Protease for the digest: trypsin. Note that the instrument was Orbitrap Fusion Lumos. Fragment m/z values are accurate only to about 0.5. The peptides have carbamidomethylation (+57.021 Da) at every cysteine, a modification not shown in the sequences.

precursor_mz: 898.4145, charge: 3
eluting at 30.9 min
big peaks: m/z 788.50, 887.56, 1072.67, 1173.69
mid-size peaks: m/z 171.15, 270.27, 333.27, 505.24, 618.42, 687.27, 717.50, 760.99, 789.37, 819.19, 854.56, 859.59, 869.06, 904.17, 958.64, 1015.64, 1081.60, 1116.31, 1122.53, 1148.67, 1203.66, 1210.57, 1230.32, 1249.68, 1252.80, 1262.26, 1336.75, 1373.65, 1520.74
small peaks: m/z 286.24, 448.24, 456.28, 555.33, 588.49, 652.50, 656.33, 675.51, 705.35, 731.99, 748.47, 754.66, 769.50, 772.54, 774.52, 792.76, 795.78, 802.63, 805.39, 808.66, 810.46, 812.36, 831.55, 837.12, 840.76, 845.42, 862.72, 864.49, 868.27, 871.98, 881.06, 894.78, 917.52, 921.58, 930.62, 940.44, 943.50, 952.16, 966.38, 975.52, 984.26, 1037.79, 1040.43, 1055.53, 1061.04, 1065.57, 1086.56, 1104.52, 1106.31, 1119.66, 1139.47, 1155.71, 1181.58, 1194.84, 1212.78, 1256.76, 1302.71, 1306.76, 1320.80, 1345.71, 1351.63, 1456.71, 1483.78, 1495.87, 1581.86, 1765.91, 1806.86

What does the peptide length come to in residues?
Its length is 27 residues.

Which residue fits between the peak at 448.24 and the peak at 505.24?
gap=57.00; residue=glycine (G); residue mass=57.02

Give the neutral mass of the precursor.
2692.222 Da = 3 × (m/z − 1.00728).

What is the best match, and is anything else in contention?
AVVEGVGDHGCEYM(+15.99)TGGAVAVLGDTGR
Conf.: 99%

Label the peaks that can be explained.
y3+ 333.27
y4+ 448.24
y5+ 505.24
y6+ 618.42
y7+ 717.50
y8+ 788.50
y9+ 887.56
y10+ 958.64
y11+ 1015.64
y12+ 1072.67
y13+ 1173.69
y14+ 1320.80
y15+ 1483.78
y19++ 984.26
y22++ 1119.66
y24++ 1212.78
y25++ 1262.26
b2+ 171.15
b3+ 270.27
b5+ 456.28
b6+ 555.33
b9+ 864.49
b10+ 921.58
b11+ 1081.60
b12+ 1210.57
b13+ 1373.65
b13++ 687.27
b14+ 1520.74
b14++ 760.99
b17++ 868.27
b18+ 1806.86
b18++ 904.17
y12-NH3+ 1055.53
y13-H2O+ 1155.71
y21-H2O++ 1061.04
y24-H2O++ 1203.66
b17-H2O++ 859.59
y8+ 13C 789.37

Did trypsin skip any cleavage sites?
None were missed.